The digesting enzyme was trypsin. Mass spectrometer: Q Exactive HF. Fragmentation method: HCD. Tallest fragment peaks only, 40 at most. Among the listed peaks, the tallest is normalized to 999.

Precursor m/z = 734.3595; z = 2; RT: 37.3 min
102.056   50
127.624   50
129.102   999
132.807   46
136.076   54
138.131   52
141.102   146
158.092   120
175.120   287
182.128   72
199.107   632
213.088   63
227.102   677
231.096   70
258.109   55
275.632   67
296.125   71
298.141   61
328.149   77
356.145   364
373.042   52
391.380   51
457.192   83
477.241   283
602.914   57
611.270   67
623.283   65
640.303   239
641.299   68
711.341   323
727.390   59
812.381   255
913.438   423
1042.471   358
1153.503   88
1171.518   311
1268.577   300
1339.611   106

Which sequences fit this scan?
KAPEETTAYGGSTR
Estimated confidence: confident, 99%
Competing matches: none

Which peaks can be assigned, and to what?
int PE: 227.102
int PE-CO: 199.107
y9: 913.438
int PEE: 356.145
y10: 1042.471
y7: 711.341
y11: 1171.518
y12: 1268.577
y1: 175.120
y5: 477.241
y8: 812.381
y6: 640.303
y1-NH3: 158.092
y13: 1339.611
y11-H2O: 1153.503
int PEET: 457.192
b2-H2O: 182.128
int ET: 231.096
y6-NH3: 623.283
int ET-H2O: 213.088
int APE: 298.141
imm. Y: 136.076
imm. E: 102.056